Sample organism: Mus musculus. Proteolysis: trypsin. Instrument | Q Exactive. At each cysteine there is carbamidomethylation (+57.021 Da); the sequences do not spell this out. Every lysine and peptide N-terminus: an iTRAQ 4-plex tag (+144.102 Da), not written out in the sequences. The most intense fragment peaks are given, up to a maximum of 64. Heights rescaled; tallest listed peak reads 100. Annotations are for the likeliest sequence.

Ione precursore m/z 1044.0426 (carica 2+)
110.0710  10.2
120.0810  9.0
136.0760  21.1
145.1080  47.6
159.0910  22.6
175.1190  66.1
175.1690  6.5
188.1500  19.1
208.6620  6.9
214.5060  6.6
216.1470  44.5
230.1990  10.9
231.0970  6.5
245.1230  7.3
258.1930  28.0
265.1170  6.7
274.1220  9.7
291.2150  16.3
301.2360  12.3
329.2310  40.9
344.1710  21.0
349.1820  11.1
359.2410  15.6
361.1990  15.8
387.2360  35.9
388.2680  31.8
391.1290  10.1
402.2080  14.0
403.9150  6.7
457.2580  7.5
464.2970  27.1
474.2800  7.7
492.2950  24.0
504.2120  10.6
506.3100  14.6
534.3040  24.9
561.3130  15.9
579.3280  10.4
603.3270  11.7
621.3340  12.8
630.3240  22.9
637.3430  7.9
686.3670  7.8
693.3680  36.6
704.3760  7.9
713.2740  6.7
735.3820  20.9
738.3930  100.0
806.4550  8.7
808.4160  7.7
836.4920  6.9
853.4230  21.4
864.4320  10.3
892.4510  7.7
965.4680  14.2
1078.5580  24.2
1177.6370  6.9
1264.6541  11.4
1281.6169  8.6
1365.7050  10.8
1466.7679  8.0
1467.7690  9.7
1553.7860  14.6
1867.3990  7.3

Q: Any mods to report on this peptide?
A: Modifications to report: none.

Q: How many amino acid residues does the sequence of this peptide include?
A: It contains 17 residues.

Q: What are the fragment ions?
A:
175.1190,y1
349.1820,y3
735.3820,y6
864.4320,y7
965.4680,y8
1078.5580,y9
1177.6370,y10
1264.6541,y11
1365.7050,y12
1466.7679,y13
1553.7860,y14
258.1930,b1
387.2360,b2
534.3040,b3
621.3340,b4
245.1230,y2-NH3
603.3270,b4-H2O
704.3760,b5-H2O
892.4510,b7-H2O
230.1990,a1
359.2410,a2
506.3100,a3
391.1290,internal TEC
504.2120,internal ITEC
120.0810,immonium F
145.1080,tag ion
1467.7690,y13 13C

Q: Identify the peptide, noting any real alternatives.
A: LEFSTTSVITECLISSR
ID confidence: 99%
Also possible: none in contention

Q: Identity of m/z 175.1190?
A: The peak at m/z 175.1190 belongs to y1, i.e. the last residue (R), charge 1+.

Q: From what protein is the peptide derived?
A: Spermatogenesis-associated protein 6 (Spata6, Q3U6K5), residues 141 to 157.